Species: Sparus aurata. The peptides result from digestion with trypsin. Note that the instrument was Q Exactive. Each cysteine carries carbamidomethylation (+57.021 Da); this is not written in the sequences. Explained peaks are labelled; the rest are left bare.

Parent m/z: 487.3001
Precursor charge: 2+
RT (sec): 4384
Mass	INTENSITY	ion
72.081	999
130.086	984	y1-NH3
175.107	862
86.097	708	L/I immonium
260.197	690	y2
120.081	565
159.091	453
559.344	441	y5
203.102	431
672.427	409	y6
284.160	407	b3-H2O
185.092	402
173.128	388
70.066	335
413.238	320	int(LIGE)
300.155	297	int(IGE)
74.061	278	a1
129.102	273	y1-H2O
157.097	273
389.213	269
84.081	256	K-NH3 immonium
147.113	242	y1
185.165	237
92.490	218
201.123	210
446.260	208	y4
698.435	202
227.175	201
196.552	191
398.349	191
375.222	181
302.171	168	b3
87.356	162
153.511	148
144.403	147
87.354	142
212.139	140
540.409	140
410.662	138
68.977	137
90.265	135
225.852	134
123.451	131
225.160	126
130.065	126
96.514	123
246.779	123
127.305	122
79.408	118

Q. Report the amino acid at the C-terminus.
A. K, lysine.

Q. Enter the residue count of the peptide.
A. Residues: 9.

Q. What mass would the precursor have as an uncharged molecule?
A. The neutral mass is 972.586 Da, from (m/z − 1.00728) × 2.

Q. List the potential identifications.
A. TSLLIGELK (99%)

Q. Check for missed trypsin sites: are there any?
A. No.

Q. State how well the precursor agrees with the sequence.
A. Compared with the calculated m/z (487.3001), the error amounts to +0.1 ppm.